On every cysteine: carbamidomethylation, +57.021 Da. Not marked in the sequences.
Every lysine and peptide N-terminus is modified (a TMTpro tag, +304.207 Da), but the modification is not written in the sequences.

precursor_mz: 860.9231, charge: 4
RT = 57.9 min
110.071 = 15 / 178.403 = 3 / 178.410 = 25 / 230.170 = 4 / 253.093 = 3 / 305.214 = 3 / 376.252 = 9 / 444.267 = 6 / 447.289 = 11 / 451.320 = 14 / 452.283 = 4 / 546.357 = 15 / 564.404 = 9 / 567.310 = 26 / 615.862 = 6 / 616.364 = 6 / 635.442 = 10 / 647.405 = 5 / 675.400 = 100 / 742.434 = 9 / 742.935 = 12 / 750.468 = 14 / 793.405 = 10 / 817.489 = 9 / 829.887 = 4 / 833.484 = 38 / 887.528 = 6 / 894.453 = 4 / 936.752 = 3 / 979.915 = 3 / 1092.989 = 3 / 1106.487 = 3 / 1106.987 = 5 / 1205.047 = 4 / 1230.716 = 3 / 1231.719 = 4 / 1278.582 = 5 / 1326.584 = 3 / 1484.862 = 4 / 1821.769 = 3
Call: FDPETNSDDACTYHPGVPVFHDALK
Probability: 0.90
Lower-ranked matches: none close
Modifications: only the fixed ones
Calculated monoisotopic mass: 3439.6640 Da
Mass error: -0.2 ppm
Source protein: Cysteine and histidine-rich domain-containing protein 1 (CHORDC1, Q9UHD1)
Position in protein: 14-38
Taxon: Homo sapiens
Order not shown by the fragments: P3-E4, N6-H14, P15-V17, P18-F20
Fragment assignments: y1 +K 451.320, y2 +L 564.404, y3 +A 635.442, y4 +D 750.468, y5 +H 887.528, y5^2 444.267, y8 +PVF 1230.716, y8^2 615.862, y11^2 +PGV 742.434, b1 +F 452.283, b2 +D 567.310, b4 +PE 793.405, b5 +T 894.453, immonium H 110.071, tag ion 305.214, y8^2+i 616.364, y11^2+i 742.935, y8+i 1231.719

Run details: Organism(s): Homo sapiens. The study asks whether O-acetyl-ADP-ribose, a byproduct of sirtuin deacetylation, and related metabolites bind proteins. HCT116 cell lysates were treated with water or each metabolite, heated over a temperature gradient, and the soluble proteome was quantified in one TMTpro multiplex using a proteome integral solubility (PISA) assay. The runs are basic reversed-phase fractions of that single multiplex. Experimental condition: strain: HCT116; material: cell lysate; extract: soluble fraction after 48-58 °C heat gradient; multiplexed treatments: water control, O-acetyl-ADP-ribose, ADP-ribose, nicotinamide, NAD, AMP (1 mM each). Proteins were subjected to digestion with trypsin. Precursors were fragmented using HCD; instrument: Orbitrap Fusion Lumos.